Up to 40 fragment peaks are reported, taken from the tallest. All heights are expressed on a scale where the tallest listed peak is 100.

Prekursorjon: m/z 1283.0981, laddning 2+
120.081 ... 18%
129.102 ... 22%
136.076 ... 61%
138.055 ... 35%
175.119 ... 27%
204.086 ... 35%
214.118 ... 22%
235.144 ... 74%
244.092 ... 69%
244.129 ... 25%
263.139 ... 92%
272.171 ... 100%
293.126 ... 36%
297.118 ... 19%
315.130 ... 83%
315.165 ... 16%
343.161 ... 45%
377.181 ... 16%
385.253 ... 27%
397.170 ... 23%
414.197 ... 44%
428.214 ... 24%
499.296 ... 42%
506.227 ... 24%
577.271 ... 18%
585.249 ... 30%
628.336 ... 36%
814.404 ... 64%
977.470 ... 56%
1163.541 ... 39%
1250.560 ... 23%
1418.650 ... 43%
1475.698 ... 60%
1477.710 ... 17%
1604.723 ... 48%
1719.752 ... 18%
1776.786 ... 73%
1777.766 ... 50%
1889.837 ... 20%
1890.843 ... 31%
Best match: VYVNEALGDEGPASWYGEENLPR
Match confidence: 99%
Modifications: none; Elemental formula: C114H165N29O39; Error: -0.1 ppm; Cleavages seen: 16 of 22; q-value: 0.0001; Source protein: FAD-linked oxidoreductase fmqD (fmqD, Q4WLW6)
Peak annotations: 136.076 = imm Y | 175.119 = y1+ | 214.118 = internal-VN | 235.144 = a2+ | 244.092 = internal-NE | 263.139 = b2+ | 272.171 = y2+ | 297.118 = internal-NEA-H2O | 315.130 = internal-NEA | 343.161 = internal-VNE | 377.181 = internal-YVN | 385.253 = y3+ | 414.197 = internal-VNEA | 428.214 = internal-NEAL | 499.296 = y4+ | 628.336 = y5+ | 814.404 = y7+ | 977.470 = y8+ | 1163.541 = y9+ | 1250.560 = y10+ | 1418.650 = y12+ | 1475.698 = y13+ | 1604.723 = y14+ | 1719.752 = y15+ | 1776.786 = y16+ | 1889.837 = y17+ | 1890.843 = y17+ iso1

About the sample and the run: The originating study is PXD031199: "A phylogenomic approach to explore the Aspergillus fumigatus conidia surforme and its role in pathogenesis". Conditions of this sample: material: conidial surface peptides (trypsin shaving); medium: potato dextrose agar. The protease used was trypsin. Run on Q Exactive HF.